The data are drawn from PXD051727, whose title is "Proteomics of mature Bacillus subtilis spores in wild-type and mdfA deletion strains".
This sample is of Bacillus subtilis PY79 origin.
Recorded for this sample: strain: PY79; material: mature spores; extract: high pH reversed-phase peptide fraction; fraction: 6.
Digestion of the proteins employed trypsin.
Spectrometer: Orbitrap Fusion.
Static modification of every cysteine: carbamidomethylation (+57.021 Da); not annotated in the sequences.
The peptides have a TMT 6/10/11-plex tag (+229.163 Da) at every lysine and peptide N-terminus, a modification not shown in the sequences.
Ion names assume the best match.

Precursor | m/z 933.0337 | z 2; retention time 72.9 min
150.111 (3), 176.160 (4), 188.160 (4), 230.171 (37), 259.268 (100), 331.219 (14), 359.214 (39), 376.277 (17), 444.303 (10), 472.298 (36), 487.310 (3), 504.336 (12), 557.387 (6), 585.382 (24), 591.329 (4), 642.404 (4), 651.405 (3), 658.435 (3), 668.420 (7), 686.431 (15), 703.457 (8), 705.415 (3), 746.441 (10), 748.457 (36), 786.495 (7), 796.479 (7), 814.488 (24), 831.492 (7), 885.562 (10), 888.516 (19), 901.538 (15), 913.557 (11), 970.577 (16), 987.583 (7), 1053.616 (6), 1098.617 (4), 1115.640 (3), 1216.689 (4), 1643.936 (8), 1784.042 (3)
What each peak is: 376.277 -> y1 +K | 504.336 -> y2 +Q | 651.405 -> y3 +F | 748.457 -> y4 +P | 359.214 -> b1 +E | 472.298 -> b2 +L | 585.382 -> b3 +L | 686.431 -> b4 +T | 814.488 -> b5 +Q | 913.557 -> b6 +V | 970.577 -> b7 +G | 487.310 -> y2-NH3 | 831.492 -> y5-CH4SO | 888.516 -> y6-CH4SO | 987.583 -> y7-CH4SO | 1115.640 -> y8-CH4SO | 1216.689 -> y9-CH4SO | 668.420 -> b4-H2O | 796.479 -> b5-H2O | 1053.616 -> b8-CH4SO | 331.219 -> a1 | 444.303 -> a2 | 557.387 -> a3 | 658.435 -> a4 | 786.495 -> a5 | 885.562 -> a6 | 230.171 -> whole tag
Best hit: ELLTQVGM(ox)PFQK 0.99
Modified residues: oxidation on M8
Molecular formula: C79[13C]8H143N17[15N]2O23S
Mass error: -0.3 ppm
Intensity explained: 69%
Protein: Large ribosomal subunit protein uL5 (rplE, P12877)
Protein's organism: Bacillus subtilis
Measured neutral mass: 1864.053 Da
Residues whose order the peaks leave open: none